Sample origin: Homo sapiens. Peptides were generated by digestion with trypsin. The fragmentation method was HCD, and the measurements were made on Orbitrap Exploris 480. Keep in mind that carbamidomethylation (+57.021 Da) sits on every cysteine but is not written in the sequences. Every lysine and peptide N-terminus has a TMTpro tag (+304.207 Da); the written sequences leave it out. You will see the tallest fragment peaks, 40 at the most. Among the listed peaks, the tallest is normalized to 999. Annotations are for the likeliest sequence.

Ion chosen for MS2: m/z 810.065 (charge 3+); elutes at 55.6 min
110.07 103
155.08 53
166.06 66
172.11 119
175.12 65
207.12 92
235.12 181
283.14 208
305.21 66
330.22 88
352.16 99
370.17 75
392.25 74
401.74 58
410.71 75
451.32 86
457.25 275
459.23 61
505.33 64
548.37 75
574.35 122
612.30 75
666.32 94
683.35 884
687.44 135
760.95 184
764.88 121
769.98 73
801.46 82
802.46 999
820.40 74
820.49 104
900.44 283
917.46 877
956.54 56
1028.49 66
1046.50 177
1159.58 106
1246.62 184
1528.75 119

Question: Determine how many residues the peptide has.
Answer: 19 residues in total.

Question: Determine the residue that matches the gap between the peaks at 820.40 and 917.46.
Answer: The gap is 97.06, which matches proline (P), residue mass 97.05.

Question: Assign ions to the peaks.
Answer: 175.12 [y1] | 457.25 [y4] | 683.35 [y6] | 820.40 [y7] | 410.71 [y7^2] | 917.46 [y8] | 459.23 [y8^2] | 1046.50 [y9] | 1159.58 [y10] | 1246.62 [y11] | 1528.75 [y14] | 764.88 [y14^2] | 392.25 [b1] | 505.33 [b2] | 900.44 [b5] | 666.32 [y6-NH3] | 1028.49 [y9-H2O] | 574.35 [b3-H3PO4] | 687.44 [b4-H3PO4] | 802.46 [b5-H3PO4] | 956.54 [b7-H3PO4] | 155.08 [int(PG)] | 207.12 [int(PH-CO)] | 235.12 [int(PH)] | 283.14 [int(PGQ)] | 370.17 [int(PGQS)] | 612.30 [int(PGQSLE)] | 110.07 [H immonium] | 305.21 [whole tag]

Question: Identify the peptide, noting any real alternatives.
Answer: SLS(ph)LDPGQSLEPHPEGPQR
Posterior probability: 99%

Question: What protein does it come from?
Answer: FYVE, RhoGEF and PH domain-containing protein 1 (FGD1, P98174), residues 114 to 132.

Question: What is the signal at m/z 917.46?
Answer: The annotation at m/z 917.46 is y8, which stands for the last 8 residues (PHPEGPQR), charge 1+.

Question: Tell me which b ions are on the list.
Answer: b1, b2 and b5.

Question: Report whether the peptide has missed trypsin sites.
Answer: Zero missed sites.